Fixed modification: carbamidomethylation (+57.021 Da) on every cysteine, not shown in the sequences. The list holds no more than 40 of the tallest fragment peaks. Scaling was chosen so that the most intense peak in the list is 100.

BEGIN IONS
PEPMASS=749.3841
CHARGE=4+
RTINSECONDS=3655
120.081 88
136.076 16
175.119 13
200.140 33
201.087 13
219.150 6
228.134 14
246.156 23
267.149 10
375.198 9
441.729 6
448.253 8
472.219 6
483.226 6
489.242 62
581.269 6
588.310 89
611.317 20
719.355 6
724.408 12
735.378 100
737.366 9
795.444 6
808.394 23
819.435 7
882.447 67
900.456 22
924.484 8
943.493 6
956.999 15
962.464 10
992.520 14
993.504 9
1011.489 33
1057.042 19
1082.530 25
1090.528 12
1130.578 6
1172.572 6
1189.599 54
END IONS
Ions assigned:
  735.378 y6
  588.310 y5
  120.081 imm. F
  882.447 y7
  489.242 y4
  1189.599 b12
  200.140 a2
  1011.489 y8
  1082.530 y9
  246.156 y2
  808.394 b8
  900.456 b17²⁺
  1057.042 b20²⁺
  136.076 imm. Y
  956.999 b18²⁺
  992.520 b19²⁺
  228.134 b2
  175.119 y1
  201.087 AE internal
  1090.528 b11
  375.198 y3
  448.253 KTAF internal
  1172.572 b12-NH3
  472.219 y4-NH3
  719.355 b7-H2O
  441.729 y7²⁺
  483.226 TAFY internal
  1130.578 b21²⁺
Best hit: NLDGISHAPNAVKTAFYLAEFFVNEAR (secure, 99%)
Elemental formula: C137H204N36O40
Intensity explained: 88%
Bond coverage: 14 of 26
From protein: Gamma-glutamyl hydrolase (GGH, Q92820)
Location: 254-280
Precursor neutral mass: 2993.507 Da
Order not shown by the fragments: N1-L2, D3-A8, P9-A11, K13-Y17

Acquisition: The analysed material came from Homo sapiens. Enzyme: trypsin. The experiment used HCD for fragmentation.